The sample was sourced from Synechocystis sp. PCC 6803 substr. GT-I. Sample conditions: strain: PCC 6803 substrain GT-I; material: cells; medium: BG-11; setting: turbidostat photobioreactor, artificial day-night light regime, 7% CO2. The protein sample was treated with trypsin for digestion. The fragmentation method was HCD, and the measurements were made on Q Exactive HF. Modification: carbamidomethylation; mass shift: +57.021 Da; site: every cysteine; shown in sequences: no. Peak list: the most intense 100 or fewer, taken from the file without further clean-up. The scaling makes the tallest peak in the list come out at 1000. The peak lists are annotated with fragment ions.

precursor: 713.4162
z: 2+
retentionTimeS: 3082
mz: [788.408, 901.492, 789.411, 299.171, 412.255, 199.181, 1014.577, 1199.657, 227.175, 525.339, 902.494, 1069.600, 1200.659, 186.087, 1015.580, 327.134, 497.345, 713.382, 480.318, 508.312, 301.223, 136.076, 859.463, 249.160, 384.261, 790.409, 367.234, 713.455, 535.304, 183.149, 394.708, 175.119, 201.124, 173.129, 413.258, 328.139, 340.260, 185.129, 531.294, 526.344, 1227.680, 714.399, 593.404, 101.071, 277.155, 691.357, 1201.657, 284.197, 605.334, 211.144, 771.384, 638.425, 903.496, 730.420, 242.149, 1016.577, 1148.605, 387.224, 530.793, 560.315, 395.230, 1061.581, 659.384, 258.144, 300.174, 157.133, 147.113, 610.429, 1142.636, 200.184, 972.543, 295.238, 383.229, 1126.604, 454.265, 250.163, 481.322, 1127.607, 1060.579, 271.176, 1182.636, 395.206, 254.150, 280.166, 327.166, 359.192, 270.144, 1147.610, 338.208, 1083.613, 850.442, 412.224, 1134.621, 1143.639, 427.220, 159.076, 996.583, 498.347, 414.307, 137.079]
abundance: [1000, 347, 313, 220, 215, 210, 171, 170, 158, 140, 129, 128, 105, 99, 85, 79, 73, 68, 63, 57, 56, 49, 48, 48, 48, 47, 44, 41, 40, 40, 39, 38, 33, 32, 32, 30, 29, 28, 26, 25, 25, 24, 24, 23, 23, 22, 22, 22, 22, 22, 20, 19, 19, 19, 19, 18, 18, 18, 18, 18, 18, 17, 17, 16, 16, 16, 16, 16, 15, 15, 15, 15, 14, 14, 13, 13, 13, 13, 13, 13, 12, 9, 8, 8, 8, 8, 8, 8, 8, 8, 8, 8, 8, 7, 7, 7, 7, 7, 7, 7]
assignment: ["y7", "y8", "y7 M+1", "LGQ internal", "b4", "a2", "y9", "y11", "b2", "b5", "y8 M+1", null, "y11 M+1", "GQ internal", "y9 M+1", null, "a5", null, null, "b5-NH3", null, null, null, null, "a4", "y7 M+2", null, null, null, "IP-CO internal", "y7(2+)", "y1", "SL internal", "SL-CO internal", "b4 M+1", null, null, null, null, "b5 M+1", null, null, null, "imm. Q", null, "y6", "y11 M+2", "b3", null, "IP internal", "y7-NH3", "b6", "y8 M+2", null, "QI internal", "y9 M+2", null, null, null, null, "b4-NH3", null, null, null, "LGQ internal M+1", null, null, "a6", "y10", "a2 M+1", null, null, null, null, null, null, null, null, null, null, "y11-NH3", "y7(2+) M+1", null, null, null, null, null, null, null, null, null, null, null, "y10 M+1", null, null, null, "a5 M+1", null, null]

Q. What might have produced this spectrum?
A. LLGQIIPGCSLVR
Estimated probability: 99%